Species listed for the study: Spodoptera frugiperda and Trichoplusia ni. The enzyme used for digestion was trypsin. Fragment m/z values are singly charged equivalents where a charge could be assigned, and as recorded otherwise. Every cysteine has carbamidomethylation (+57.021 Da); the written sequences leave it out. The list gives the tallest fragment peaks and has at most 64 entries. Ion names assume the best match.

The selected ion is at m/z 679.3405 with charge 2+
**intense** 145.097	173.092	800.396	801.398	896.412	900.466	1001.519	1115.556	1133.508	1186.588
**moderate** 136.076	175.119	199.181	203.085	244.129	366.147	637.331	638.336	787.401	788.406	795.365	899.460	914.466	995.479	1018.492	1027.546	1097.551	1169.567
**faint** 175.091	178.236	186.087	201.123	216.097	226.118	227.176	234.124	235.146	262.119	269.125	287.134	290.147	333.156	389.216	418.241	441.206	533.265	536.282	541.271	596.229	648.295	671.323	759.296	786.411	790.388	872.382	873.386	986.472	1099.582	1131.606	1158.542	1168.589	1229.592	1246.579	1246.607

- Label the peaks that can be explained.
  173.09 = b2+, 800.40 = y6+, 145.10 = a2+, 175.12 = y1+, 899.46 = y7+, 136.08 = immonium Y, 637.33 = y5+, 244.13 = b3+, 536.28 = y4+, 441.21 = b5-H2O+, 269.13 = internal ANT-H2O, 287.13 = internal ANT, 226.12 = b3-H2O+, 389.22 = y3+, 290.15 = y2+

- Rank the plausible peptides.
  TAANTVYTFVDR
Certainty: very strong